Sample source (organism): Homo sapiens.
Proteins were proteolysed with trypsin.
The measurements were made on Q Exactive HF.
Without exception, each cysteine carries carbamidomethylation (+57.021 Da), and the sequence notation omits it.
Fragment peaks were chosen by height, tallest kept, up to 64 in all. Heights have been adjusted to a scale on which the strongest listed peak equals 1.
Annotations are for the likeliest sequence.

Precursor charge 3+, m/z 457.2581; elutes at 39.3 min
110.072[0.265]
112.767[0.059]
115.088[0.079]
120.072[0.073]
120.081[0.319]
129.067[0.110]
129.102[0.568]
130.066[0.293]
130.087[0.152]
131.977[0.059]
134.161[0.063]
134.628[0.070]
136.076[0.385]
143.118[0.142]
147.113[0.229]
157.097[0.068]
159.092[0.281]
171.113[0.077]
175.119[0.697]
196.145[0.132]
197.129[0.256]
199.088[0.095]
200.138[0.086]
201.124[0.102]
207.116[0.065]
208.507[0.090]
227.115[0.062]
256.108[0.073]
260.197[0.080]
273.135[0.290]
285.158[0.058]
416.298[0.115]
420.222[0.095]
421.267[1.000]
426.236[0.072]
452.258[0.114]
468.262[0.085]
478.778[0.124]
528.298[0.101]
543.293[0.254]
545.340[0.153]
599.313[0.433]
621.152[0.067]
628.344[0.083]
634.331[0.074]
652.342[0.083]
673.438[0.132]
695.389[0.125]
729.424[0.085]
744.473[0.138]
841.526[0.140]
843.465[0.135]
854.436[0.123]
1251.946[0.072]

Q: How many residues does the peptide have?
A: 11 residues in total.

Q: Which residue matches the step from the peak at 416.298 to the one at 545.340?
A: With a residue mass of 129.043, glutamate (E) matches the gap of 129.042.

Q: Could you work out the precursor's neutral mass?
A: Mass (neutral) 1368.752 Da, computed as (m/z − 1.00728) × 3.

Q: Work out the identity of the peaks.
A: 175.12 = y1 +R; 416.30 = y3 +IK; 545.34 = y4 +E; 673.44 = y5 +K; 744.47 = y6 +A; 841.53 = y7 +P; 421.27 = y7^2; 478.78 = y8^2 +D; 200.14 = y3-NH3^2; 273.14 = a2; 426.24 = PAKE internal; 159.09 = imm W

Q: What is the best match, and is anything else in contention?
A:
- NWLDPAKEIKR (0.99)

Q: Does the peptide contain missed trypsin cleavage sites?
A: 2: after K7 and K10.